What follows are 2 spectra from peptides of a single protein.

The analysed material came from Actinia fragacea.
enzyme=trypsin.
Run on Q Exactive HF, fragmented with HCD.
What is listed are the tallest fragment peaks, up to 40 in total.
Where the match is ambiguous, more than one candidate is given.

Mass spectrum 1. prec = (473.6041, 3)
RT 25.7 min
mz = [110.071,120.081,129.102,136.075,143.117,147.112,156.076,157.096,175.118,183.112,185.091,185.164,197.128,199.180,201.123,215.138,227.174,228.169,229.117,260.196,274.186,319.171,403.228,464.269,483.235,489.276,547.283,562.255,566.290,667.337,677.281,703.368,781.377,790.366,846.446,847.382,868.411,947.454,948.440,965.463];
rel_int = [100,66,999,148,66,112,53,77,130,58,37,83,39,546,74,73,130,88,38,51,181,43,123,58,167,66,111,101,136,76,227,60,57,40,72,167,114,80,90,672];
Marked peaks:
136.075,imm Y
157.096,int(PS-CO)
175.118,y1
185.091,int(PS)
199.180,a2
201.123,int(EV-CO)
227.174,b2
228.169,int(VK)
229.117,int(EV)
274.186,y2
403.228,y3
483.235,y8++
547.283,y9++
566.290,y4
667.337,y5
781.377,y6
868.411,y7
947.454,y8-H2O
948.440,y8-NH3
965.463,y8
Suggested sequence: LIVKPSNTYEVR
P(correct): 0.99

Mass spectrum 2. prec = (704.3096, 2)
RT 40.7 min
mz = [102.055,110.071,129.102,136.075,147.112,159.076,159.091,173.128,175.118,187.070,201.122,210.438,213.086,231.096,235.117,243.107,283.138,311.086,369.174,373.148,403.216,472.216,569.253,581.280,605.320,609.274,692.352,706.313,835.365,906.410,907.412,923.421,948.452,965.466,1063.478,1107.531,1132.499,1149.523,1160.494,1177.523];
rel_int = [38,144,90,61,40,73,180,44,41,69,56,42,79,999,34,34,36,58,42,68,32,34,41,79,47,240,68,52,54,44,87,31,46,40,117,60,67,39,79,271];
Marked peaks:
102.055,imm E
110.071,imm H
159.076,a2
159.091,imm W
187.070,b2
213.086,y2-H2O
231.096,y2
235.117,int(HP)
373.148,b3
472.216,b4
569.253,int(PEIDN)
581.280,a5
609.274,b5
835.365,b7
948.452,b8
1063.478,b9
1149.523,a10
1160.494,b10-NH3
1177.523,b10
Suggested sequence: GEWVHPEIDNPD
P(correct): 0.99

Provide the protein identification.
Calreticulin (LOC116307343, A0A6P8J0L6, Actinia tenebrosa).

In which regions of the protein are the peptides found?
LIVKPSNTYEVR (173-184), GEWVHPEIDNPD (286-297).

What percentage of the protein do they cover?
24 of 439 amino acid residues (5%).